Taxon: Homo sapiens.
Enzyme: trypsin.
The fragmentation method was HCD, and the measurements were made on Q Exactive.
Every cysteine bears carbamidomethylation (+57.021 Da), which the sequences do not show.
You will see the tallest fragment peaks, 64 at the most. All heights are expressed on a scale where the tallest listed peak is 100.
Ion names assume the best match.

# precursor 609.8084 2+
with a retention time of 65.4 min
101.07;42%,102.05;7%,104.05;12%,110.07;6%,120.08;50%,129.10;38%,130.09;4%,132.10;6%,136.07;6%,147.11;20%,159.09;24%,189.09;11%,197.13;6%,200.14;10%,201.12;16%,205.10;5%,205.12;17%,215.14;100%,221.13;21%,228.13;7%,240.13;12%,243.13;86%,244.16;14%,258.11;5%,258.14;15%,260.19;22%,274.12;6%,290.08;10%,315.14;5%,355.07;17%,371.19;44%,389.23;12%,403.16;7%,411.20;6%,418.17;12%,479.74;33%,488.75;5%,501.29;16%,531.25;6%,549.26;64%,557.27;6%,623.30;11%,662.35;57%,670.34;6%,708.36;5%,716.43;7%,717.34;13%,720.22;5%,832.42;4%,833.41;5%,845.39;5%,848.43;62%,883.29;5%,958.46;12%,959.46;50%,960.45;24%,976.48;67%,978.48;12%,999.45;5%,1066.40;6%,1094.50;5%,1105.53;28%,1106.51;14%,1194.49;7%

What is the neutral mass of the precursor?
M = (m/z − 1.00728) × 2 = 1217.602 Da.

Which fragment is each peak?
{"a2": 215.14, "b2": 243.13, "y7": 976.48, "y4": 549.26, "y6": 848.43, "y5": 662.35, "y7-17": 959.46, "b3": 371.19, "Imm-Q": 101.07, "y7-18^2+": 479.74, "y8": 1105.53, "Imm-W": 159.09, "y2": 260.19, "internal EK": 258.14, "internal EK-18": 240.13, "internal CEK": 418.17, "y3": 389.23, "internal CE": 290.08, "Imm-E": 102.05, "internal LCE": 403.16, "internal LC": 274.12, "y4-18": 531.25, "b4": 557.27, "y1": 132.10, "y7^2+": 488.75, "internal QW": 315.14, "internal EQ": 258.11}

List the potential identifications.
LEQWLCEKL
Chance of being right: 0.99

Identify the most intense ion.
mz=215.14; ion=a2; description=the first 2 residues (LE), charge 1+, minus CO

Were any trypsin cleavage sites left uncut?
Missed cleavages: 1; C-terminal to K8.

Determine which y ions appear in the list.
y1, y2, y3, y4, y5, y6, y7 and y8.

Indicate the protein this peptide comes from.
Alpha-lactalbumin (LALBA, P00709), residues 134 to 142.